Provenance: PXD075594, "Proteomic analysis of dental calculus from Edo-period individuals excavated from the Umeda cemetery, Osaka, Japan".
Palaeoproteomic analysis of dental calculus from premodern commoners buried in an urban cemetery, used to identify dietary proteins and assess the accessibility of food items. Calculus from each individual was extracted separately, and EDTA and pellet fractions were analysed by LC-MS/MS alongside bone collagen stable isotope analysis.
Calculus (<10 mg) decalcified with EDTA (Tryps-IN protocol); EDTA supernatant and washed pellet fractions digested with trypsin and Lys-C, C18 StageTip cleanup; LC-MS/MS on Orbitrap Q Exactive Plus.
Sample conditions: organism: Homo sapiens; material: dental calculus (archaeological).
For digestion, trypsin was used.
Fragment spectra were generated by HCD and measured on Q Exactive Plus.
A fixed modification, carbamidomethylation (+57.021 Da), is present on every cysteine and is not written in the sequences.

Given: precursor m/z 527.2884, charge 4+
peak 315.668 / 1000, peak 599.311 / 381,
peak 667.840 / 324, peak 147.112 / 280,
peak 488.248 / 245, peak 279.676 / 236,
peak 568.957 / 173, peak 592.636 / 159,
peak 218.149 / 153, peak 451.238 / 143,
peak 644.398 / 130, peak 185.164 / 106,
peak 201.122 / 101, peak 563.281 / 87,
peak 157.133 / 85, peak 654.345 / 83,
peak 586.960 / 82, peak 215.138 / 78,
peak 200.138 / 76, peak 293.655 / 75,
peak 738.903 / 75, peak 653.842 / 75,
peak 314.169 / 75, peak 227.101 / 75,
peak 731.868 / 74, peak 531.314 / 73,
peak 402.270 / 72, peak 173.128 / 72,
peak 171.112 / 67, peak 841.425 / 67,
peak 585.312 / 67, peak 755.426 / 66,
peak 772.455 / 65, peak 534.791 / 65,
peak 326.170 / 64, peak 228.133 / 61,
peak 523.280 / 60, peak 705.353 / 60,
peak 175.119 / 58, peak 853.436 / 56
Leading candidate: unknown